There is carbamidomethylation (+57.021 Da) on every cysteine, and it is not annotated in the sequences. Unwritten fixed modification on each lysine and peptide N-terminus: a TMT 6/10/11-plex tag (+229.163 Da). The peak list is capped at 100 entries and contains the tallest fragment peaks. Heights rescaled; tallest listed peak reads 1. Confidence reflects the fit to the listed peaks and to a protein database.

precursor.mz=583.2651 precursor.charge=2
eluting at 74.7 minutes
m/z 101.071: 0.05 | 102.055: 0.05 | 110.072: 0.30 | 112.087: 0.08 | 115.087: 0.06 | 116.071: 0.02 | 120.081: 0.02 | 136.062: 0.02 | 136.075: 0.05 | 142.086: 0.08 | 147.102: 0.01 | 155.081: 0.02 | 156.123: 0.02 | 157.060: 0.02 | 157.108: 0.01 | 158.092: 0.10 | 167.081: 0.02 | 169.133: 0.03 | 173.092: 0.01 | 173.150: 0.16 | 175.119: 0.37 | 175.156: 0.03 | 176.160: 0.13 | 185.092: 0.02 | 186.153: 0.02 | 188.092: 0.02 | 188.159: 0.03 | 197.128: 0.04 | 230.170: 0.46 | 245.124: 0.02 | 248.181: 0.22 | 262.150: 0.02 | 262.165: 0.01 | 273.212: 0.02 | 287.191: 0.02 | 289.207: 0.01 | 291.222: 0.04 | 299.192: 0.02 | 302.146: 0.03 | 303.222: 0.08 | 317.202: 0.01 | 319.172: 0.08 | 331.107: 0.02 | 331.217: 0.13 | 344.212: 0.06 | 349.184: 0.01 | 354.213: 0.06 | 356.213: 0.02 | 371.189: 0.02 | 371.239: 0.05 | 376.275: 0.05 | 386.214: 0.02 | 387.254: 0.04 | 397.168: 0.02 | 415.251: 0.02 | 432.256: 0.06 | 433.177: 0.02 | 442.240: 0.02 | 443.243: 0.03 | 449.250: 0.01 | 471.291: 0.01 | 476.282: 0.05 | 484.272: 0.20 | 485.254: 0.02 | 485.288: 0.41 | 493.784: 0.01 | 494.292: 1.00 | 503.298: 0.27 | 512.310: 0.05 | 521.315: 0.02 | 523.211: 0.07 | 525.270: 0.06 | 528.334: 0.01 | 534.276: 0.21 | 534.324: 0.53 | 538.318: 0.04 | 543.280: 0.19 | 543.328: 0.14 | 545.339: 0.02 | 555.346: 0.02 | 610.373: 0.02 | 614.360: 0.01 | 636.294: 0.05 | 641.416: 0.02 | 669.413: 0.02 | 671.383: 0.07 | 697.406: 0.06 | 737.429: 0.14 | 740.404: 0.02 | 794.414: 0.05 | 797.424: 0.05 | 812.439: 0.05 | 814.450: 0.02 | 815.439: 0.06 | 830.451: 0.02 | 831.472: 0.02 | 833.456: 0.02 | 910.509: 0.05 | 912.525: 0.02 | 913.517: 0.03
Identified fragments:
y1 175.12
y2 262.15
y3 319.17
y4 432.26
y5 545.34
b1 397.17
y1-H2O 157.11
y1-NH3 158.09
y2-NH3 245.12
y3-NH3 302.15
y6-H3PO4 614.36
y7-H3PO4 671.38
b2-H3PO4 356.21
b3-H3PO4 523.21
b4-H3PO4 636.29
precursor-H3PO4^2 534.28
immonium R-NH3 112.09
intact tag 230.17
Putative IDs:
1) S(+79.97)GS(+79.97)IIGSR, probability 99%
Chemical formula: C39[13C]4H79N12[15N]O20P2
Calculated monoisotopic mass: 1164.5144 Da
Precursor mass error: +1.1 ppm
Intensity explained: 22%
Protein's organism: Mus musculus
Precursor neutral mass: 1164.516 Da
Residues whose order the peaks leave open: G2-S3

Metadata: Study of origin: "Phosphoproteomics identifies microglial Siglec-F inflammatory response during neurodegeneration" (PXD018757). The origin of the sample is Mus musculus. Recorded for this sample: method: TMT labelled, phosphopeptide enrichment, LC-MS/MS. The enzyme used for digestion was trypsin. Peptides were fragmented with HCD.